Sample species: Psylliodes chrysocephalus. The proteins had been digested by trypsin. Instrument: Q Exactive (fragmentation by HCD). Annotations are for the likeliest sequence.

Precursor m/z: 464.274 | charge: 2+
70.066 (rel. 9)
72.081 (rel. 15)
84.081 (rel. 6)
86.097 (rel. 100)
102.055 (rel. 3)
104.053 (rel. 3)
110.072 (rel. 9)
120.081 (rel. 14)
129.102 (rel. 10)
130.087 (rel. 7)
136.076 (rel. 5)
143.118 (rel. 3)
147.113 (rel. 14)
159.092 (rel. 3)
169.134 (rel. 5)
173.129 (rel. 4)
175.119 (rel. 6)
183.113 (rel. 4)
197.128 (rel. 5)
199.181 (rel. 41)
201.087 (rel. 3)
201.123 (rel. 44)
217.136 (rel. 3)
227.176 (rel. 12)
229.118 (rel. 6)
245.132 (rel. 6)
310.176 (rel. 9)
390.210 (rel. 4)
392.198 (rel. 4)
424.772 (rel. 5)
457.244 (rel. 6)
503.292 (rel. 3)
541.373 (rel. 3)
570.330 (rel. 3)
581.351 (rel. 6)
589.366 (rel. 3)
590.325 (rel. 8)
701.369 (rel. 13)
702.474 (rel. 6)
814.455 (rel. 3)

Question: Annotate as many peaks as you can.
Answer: 84.081 = Imm-K-NH3, 86.097 = Imm-L/I, 104.053 = Imm-M, 120.081 = Imm-F, 129.102 = y1-H2O, 130.087 = y1-NH3, 136.076 = Imm-Y, 147.113 = y1, 199.181 = a2, 217.136 = IM-CO internal, 227.176 = b2, 245.132 = IM internal, 310.176 = y2, 392.198 = MLF internal, 457.244 = y3, 570.330 = y4, 701.369 = y5, 814.455 = y6

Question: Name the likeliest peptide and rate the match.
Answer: IIMLFYK
Probability correct: 99%
Could also be: n/a

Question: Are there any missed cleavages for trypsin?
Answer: Missed cleavages: none.

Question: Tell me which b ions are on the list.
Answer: b2.